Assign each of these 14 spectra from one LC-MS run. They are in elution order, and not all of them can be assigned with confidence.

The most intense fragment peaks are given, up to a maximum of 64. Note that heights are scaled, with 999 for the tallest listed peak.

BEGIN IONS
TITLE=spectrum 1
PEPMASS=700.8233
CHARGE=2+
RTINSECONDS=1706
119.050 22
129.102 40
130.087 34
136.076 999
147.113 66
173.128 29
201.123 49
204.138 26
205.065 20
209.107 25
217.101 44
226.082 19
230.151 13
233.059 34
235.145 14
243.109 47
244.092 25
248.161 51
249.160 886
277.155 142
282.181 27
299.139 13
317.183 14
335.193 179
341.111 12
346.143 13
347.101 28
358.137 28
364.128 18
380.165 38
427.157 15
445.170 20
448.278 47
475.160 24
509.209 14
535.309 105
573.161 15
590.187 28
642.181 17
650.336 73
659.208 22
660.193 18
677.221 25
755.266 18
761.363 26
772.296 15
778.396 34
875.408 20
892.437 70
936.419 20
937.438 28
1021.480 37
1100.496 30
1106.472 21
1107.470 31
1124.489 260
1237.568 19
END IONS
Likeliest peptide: YICENQDSISTK (0.99)
Mods: none | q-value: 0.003 | Measured neutral mass: 1399.632 Da
Fragment matches:
147.113 y1
248.161 y2
335.193 y3
448.278 y4
535.309 y5
650.336 y6
778.396 y7
892.437 y8
1021.480 y9
1124.489 y10
1237.568 y11
277.155 b2
380.165 b3
509.209 b4
129.102 y1-H2O
130.087 y1-NH3
230.151 y2-H2O
317.183 y3-H2O
761.363 y7-NH3
875.408 y8-NH3
1106.472 y10-H2O
1107.470 y10-NH3
249.160 a2
173.128 int SI-CO
201.123 int SI
205.065 int CE-CO
217.101 int IC
226.082 int EN-H2O
233.059 int CE
243.109 int NQ
244.092 int EN
346.143 int ICE
347.101 int CEN
358.137 int NQD
445.170 int NQDS
475.160 int CENQ
136.076 imm(Y)

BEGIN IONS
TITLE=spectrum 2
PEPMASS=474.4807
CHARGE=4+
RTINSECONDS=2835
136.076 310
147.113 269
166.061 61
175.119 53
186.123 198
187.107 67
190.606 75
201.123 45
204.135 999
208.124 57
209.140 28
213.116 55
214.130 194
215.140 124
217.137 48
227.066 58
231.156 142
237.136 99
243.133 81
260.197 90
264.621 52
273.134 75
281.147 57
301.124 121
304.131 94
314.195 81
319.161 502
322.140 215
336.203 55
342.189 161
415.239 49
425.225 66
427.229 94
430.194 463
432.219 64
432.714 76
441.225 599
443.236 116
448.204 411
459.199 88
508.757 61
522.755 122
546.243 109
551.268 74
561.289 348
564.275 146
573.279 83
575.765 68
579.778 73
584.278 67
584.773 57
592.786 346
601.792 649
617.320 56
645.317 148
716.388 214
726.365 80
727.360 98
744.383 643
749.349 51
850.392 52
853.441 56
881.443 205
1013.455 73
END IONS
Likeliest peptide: unassigned
Measured neutral mass: 1893.894 Da

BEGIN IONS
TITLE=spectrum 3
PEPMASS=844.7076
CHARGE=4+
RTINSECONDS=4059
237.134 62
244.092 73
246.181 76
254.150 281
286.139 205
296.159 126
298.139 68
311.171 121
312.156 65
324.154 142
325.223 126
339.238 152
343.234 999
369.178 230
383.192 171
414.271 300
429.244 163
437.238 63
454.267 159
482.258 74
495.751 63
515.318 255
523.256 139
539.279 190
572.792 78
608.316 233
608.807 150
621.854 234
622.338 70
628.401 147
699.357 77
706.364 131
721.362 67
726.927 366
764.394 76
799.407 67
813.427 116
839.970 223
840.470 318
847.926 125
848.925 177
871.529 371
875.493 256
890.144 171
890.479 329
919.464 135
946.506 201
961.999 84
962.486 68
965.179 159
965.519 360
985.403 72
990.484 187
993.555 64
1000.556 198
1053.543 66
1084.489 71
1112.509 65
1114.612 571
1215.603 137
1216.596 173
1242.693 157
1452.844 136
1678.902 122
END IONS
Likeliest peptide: DLGPVGPAPVKDQDHVAPEPLKNEGSVITAPVK selected as M+1 (0.98)
Mods: none | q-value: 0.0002 | Measured neutral mass: 3374.801 Da (M+1 peak)
Fragment matches:
246.181 y2
343.234 y3
414.271 y4
515.318 y5
628.401 y6
871.529 y9
1000.556 y10
1114.612 y11
1242.693 y12
621.854 y12 2+
1452.844 y14
726.927 y14 2+
839.970 y16 2+
875.493 y17 2+
993.555 y19 2+
890.144 y25 3+
965.179 y28 3+
286.139 b3
383.192 b4
482.258 b5
539.279 b6
813.427 b16 2+
848.925 b17 2+
961.999 b19 2+
325.223 y3-H2O
454.267 a5
237.134 int HV
244.092 int DQ
254.150 int GPV
298.139 int APE
311.171 int GPVG
324.154 int PEP
339.238 int PLK
437.238 int PEPL
840.470 y16 2+ isotope
890.479 y25 3+ isotope
965.519 y28 3+ isotope

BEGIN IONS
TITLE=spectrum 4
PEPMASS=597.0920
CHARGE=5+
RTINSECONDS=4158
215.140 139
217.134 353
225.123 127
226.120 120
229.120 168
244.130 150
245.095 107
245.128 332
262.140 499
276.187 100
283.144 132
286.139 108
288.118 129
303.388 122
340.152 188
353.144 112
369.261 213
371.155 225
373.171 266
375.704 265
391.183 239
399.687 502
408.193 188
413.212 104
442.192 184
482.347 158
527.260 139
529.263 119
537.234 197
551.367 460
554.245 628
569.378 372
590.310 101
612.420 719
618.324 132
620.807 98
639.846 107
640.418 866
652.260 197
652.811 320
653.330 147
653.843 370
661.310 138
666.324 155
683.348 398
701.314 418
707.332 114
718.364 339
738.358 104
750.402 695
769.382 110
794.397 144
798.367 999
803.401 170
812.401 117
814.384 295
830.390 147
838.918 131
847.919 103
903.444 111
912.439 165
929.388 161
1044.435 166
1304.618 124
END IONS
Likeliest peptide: VADKDHKVEGVGAETSAELDMPFYEDK selected as M+1 (0.99)
Mods: none | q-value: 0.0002 | Measured neutral mass: 2980.424 Da (M+1 peak)
Fragment matches:
262.140 y2
391.183 y3
554.245 y4
701.314 y5
798.367 y6
399.687 y6 2+
1044.435 y8
286.139 b3
529.263 b5
666.324 b6
618.324 b12 2+
653.843 b13 2+
718.364 b14 2+
812.401 b16 2+
847.919 b17 2+
912.439 b18 2+
244.130 y2-H2O
373.171 y3-H2O
803.401 b16-H2O 2+
838.918 b17-H2O 2+
903.444 b18-H2O 2+
288.118 int SAE
408.193 int PFY
537.234 int PFYE
652.260 int PFYED

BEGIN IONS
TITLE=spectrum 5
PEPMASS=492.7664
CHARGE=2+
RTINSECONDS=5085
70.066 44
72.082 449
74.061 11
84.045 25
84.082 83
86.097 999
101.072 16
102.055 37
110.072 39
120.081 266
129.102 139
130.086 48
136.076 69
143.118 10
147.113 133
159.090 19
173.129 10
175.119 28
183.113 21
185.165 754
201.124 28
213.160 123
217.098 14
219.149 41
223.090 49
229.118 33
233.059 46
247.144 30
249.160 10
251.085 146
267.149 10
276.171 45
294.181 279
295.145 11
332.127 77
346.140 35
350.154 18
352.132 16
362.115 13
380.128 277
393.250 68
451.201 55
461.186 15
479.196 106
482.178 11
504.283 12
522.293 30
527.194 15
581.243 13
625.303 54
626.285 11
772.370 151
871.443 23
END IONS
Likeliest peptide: LVFCEVFK (0.99)
Mods: none | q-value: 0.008 | Measured neutral mass: 983.518 Da
Fragment matches:
147.113 y1
294.181 y2
393.250 y3
522.293 y4
625.303 y5
772.370 y6
871.443 y7
213.160 b2
129.102 y1-H2O
130.086 y1-NH3
276.171 y2-H2O
504.283 y4-H2O
185.165 a2
201.124 int EV-CO
219.149 int VF-CO
223.090 int FC-CO
229.118 int EV
233.059 int CE
247.144 int VF
251.085 int FC
332.127 int CEV
350.154 int VFC
362.115 int FCE-H2O
380.128 int FCE
479.196 int VFCE
72.082 imm(V)
84.045 imm(E-H2O)
84.082 imm(K-NH3)
86.097 imm(L/I)
102.055 imm(E)
120.081 imm(F)

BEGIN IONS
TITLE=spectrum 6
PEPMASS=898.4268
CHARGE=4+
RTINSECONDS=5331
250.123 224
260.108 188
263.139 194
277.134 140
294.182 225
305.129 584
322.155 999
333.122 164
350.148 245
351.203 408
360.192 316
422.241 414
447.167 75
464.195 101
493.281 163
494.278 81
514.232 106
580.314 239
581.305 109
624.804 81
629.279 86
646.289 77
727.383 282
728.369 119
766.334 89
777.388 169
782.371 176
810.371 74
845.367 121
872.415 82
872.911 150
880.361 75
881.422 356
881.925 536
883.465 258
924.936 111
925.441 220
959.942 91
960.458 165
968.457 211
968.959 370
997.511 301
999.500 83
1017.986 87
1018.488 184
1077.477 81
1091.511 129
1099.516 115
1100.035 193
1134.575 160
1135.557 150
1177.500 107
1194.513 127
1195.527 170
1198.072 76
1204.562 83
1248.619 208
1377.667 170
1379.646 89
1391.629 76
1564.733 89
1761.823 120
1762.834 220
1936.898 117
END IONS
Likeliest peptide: WYNGTNNKDTPVYVSSPTWENHNGVFSAAGFK selected as M+3 (0.95)
Mods: none | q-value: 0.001 | Measured neutral mass: 3589.678 Da (M+3 peak)
Fragment matches:
294.182 y2
351.203 y3
422.241 y4
493.281 y5
580.314 y6
727.383 y7
883.465 y9
997.511 y10
1134.575 y11
1248.619 y12
624.804 y12 2+
1377.667 y13
782.371 y14 2+
1761.823 y16
881.422 y16 2+
924.936 y17 2+
968.457 y18 2+
1017.986 y19 2+
1099.516 y20 2+
350.148 b2
464.195 b3
1194.513 b10
646.289 b11 2+
872.415 y16-H2O 2+
872.911 y16-NH3 2+
959.942 y18-NH3 2+
447.167 b3-NH3
1177.500 b10-NH3
322.155 a2
263.139 int VY
360.192 int PVY
514.232 int PTWE
881.925 y16 2+ isotope
925.441 y17 2+ isotope
968.959 y18 2+ isotope
1018.488 y19 2+ isotope
1762.834 y16 isotope

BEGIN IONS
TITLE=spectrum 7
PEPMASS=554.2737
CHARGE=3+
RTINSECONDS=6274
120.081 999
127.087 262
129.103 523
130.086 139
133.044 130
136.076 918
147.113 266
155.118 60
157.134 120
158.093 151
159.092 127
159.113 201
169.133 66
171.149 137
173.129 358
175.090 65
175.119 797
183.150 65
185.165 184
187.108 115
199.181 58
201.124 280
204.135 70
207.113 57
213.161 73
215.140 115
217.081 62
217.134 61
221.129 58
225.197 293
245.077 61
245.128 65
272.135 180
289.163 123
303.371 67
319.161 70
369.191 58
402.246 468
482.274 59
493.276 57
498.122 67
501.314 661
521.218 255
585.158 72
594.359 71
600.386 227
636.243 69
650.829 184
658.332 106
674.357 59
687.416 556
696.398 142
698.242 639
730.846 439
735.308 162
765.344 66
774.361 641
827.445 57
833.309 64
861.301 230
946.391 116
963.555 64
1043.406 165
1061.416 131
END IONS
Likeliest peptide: LSC[Carbamidomethyl]AEDYLSVVLNR and a sodium ion in place of a proton (+21.982 Da), position not fixed by the fragments (0.90)
Measured neutral mass: 1659.799 Da
Fragment matches:
175.119 y1
289.163 y2
402.246 y3
501.314 y4
600.386 y5
687.416 y6
963.555 y8
650.829 y11 2+
730.846 y12 2+
774.361 y13 2+
201.124 b2
698.242 b6
861.301 b7
1061.416 b9
158.093 y1-NH3
272.135 y2-NH3
1043.406 b9-H2O
173.129 a2
833.309 a7
159.113 int SV-CO
185.165 int VL-CO
187.108 int SV
213.161 int VL
133.044 imm(C(cam))
136.076 imm(Y)

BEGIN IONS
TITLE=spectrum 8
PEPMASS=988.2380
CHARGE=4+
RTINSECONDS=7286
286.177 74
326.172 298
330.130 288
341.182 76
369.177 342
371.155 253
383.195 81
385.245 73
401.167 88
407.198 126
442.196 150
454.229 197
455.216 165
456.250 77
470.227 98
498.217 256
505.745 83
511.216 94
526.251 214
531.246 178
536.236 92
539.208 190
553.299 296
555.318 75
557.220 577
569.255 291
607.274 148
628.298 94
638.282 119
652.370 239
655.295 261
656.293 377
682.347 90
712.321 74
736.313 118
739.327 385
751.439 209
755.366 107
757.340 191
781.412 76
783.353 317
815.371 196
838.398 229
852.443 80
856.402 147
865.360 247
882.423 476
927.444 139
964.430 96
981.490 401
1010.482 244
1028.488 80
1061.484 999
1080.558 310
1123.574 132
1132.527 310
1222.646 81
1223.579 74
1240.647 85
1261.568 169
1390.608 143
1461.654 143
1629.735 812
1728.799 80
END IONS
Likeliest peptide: AEEPVEGAVVVPGTDADVTVATLVPAAEEAPVEEAEMEK selected as M+1 (0.99)
Mods: none | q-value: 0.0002 | Measured neutral mass: 3948.923 Da (M+1 peak)
Fragment matches:
407.198 y3
536.236 y4
607.274 y5
736.313 y6
865.360 y7
964.430 y8
1061.484 y9
531.246 y9 2+
1132.527 y10
1261.568 y11
1390.608 y12
1461.654 y13
1629.735 y15
815.371 y15 2+
1728.799 y16
330.130 b3
526.251 b5
655.295 b6
712.321 b7
783.353 b8
882.423 b9
981.490 b10
1080.558 b11
286.177 int ATL
326.172 int EPV
369.177 int PAAE
371.155 int PGTD
383.195 int PVEG
385.245 int VATL
401.167 int DADV
442.196 int PGTDA
454.229 int PVEGA
455.216 int EEPV
498.217 int PAAEE
553.299 int PVEGAV
557.220 int PGTDAD
569.255 int PAAEEA
656.293 b6 isotope

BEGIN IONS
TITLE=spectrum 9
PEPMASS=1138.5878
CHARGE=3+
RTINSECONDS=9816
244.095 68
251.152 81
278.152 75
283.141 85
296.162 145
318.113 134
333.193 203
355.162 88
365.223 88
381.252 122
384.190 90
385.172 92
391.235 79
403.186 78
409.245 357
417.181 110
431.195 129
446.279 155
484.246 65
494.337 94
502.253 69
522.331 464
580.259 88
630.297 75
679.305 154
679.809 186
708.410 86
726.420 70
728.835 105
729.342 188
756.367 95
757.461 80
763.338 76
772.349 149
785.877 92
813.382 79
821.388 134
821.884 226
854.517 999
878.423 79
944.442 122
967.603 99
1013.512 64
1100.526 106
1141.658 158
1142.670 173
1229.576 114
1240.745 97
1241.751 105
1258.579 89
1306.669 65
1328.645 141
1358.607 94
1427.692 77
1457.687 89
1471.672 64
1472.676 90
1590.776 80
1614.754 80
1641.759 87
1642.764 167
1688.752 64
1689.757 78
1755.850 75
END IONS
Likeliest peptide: no peptide assigned
Measured neutral mass: 3412.742 Da

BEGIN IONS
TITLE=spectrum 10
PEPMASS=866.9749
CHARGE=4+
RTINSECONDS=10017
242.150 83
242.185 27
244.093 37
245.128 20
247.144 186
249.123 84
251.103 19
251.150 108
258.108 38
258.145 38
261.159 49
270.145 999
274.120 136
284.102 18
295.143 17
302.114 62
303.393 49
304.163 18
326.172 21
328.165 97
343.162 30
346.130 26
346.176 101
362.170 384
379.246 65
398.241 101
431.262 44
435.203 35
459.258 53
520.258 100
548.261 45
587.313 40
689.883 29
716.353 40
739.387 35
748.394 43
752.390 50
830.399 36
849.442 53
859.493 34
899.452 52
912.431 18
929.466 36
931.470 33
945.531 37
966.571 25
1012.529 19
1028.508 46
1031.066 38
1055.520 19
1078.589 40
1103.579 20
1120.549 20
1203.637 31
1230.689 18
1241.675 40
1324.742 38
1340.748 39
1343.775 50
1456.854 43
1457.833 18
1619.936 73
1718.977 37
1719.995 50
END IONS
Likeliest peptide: FVDWPTFLQENVVYILAARPNSAAIHLKPPG selected as M+1 (0.25); alternatively FVDWPTFLQENVVYILAARPN[Deamidated]SAAIHLKPPG (0.20)
Deamidation and a 13C precursor both add about 1 Da.
Measured neutral mass: 3463.870 Da (M+1 peak)
Fragment matches (first sequence):
270.145 y3
398.241 y4
247.144 b2
362.170 b3
1340.748 y13-NH3
242.150 int LQ
242.185 int LK
244.093 int EN
249.123 int TF
251.150 int IH
258.108 int QE
261.159 int FL
274.120 int DW-CO
302.114 int DW
328.165 int PTF-H2O
343.162 int ENV
346.176 int PTF
379.246 int HLK
459.258 int PTFL

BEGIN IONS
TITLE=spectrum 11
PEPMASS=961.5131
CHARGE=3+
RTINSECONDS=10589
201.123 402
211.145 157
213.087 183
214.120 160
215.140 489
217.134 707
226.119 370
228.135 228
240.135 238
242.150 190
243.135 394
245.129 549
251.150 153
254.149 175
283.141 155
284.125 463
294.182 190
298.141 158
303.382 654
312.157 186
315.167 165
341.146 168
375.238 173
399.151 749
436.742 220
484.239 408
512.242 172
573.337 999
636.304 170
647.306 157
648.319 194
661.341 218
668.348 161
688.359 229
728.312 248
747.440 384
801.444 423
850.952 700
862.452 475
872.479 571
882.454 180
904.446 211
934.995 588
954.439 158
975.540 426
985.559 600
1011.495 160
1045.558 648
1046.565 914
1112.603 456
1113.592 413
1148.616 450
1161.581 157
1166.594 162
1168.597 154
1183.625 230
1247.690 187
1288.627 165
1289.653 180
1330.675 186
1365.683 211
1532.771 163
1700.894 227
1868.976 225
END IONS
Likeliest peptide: no confident match
Measured neutral mass: 2881.517 Da

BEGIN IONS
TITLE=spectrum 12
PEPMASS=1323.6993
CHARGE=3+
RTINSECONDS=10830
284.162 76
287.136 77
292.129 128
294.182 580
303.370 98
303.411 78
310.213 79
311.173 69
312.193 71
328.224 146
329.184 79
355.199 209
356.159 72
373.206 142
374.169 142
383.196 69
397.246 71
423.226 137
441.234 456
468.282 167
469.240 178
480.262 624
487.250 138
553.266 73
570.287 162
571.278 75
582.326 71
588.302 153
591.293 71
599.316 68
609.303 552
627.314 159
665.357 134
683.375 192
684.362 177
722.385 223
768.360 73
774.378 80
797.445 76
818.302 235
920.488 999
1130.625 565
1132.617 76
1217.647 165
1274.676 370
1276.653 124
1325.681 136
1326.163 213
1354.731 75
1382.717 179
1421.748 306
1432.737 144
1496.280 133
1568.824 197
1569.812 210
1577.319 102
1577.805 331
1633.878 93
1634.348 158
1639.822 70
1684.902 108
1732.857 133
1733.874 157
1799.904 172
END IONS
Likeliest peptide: ILTSANTLYQVIAN[Deamidated]RPALLDC[Carbamidomethyl]AFFGSPLPTIEWFK selected as M+1 (0.85)
Mods: deamidation on N14 and carbamidomethylation on C21 | Measured neutral mass: 3968.076 Da (M+1 peak)
Fragment matches:
294.182 y2
480.262 y3
609.303 y4
722.385 y5
920.488 y7
1130.625 y9
1217.647 y10
1274.676 y11
1421.748 y12
1568.824 y13
1799.904 y15
1326.163 y23 2+
1382.717 y24 2+
1496.280 y26 2+
1577.805 y27 2+
1634.348 y28 2+
1684.902 y29 2+
328.224 b3
591.293 y4-H2O
310.213 b3-H2O
397.246 b4-H2O
468.282 b5-H2O
582.326 b6-H2O
683.375 b7-H2O
684.362 b7-NH3
797.445 b8-NH3
287.136 int ANT
292.129 int YQ
311.173 int NTL-H2O
312.193 int LPT
329.184 int NTL
355.199 int GSPL
373.206 int LTSA
374.169 int TSAN
441.234 int PTIE
627.314 int PTIEW
774.378 int PTIEWF

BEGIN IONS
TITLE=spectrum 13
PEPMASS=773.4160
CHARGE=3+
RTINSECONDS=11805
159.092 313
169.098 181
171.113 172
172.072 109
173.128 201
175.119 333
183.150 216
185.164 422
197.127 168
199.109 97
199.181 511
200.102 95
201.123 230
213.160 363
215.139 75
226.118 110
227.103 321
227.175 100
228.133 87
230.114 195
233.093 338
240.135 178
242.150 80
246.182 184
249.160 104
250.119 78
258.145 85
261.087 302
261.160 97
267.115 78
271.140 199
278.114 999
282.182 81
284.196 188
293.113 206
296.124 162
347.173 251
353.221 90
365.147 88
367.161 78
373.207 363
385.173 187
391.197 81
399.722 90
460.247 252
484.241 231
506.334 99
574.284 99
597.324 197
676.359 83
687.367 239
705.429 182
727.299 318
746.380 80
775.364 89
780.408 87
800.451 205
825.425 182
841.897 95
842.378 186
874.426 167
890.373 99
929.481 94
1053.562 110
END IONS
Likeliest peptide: LGLALNFSVFYYEILNSPEK selected as M+1 (0.90)
Mods: none | Measured neutral mass: 2317.226 Da (M+1 peak)
Fragment matches:
373.207 y3
460.247 y4
574.284 y5
687.367 y6
800.451 y7
929.481 y8
171.113 b2
284.196 b3
258.145 y2-H2O

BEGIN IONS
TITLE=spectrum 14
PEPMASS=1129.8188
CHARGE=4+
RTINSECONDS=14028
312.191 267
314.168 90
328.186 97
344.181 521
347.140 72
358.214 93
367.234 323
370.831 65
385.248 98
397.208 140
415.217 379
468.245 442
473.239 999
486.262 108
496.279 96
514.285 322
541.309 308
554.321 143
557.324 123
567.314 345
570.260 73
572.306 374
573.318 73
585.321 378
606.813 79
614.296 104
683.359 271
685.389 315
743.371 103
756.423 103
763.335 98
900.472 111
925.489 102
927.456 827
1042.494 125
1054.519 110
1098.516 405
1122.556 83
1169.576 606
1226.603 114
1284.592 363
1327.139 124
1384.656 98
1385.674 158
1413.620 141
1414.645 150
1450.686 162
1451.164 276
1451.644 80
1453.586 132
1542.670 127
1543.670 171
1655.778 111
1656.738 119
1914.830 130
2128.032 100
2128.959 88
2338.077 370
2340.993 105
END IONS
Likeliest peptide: AVTLEAPFLDVLNTMMDTTLPLTLEELEEWGNPSSDEKHK selected as M+2 (0.75); alternatively AVTLEAPFLDVLN[Deamidated]TMMDTTLPLTLEELEEWGNPSSDEKHK selected as M+1 (0.10)
Deamidation and a 13C precursor both add about 1 Da.
Measured neutral mass: 4515.246 Da (M+2 peak)
Fragment matches (first sequence):
541.309 y4
743.371 y6
927.456 y8
1098.516 y10
1284.592 y11
1413.620 y12
1542.670 y13
1655.778 y14
2338.077 y20
1169.576 y20 2+
1327.139 y23 2+
1384.656 y24 2+
385.248 b4
514.285 b5
585.321 b6
763.335 y13-NH3 2+
367.234 b4-H2O
496.279 b5-H2O
567.314 b6-H2O
557.324 a6
312.191 int TLP
314.168 int LEA
328.186 int LDV
344.181 int TLE
347.140 int NTM
358.214 int PFL
415.217 int TLEA
473.239 int PFLD
554.321 int PLTLE
572.306 int PFLDV
683.359 int PLTLEE
685.389 int PFLDVL
1543.670 y13 isotope

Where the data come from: Organism(s): Felis catus. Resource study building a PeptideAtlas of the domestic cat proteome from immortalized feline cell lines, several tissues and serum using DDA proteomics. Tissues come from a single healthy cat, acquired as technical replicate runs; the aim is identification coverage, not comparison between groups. The protease here was trypsin. Mass spectrometer: Q Exactive HF. Fragmentation method: HCD.